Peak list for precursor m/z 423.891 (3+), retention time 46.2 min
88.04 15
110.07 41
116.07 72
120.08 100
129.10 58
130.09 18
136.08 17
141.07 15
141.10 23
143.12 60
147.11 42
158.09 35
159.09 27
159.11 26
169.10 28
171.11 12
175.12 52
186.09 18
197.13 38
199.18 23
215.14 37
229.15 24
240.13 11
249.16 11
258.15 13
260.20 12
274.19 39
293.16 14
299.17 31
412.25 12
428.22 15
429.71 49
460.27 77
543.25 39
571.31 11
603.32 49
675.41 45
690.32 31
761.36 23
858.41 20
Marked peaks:
* 110.07 = H immonium
* 120.08 = F immonium
* 129.10 = y1-18
* 130.09 = y1-17
* 147.11 = y1
* 158.09 = a2
* 186.09 = b2
* 299.17 = b3
* 412.25 = b4
* 428.22 = y4
* 429.71 = y8(2+)
* 543.25 = y5
* 690.32 = y6
* 761.36 = y7
* 858.41 = y8
Peptide matches:
1. NALIPAFN(+0.98)GHSK (99%)
Modified residues: deamidation on N8
Formula: C57H88N16O17
Calculated monoisotopic mass: 1268.6513 Da
Matched intensity: 41%
Cleavages seen: 8 of 11
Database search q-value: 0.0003
Precursor neutral mass: 1268.651 Da
Order taken from the database: N1-A2, G9-S11

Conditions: Organism(s): Maribacter sp. MAR_2009_72. Recorded for this sample: strain: MAR_2009_72 (DSM 29384); material: cells; medium: HaHa_100V with 0.3 g/L casamino acids; treatment: galactose; dose: 2 g/L; time: harvest at OD600 0.25. Protease: trypsin. The instrument was Q Exactive HF, and the fragmentation method was HCD.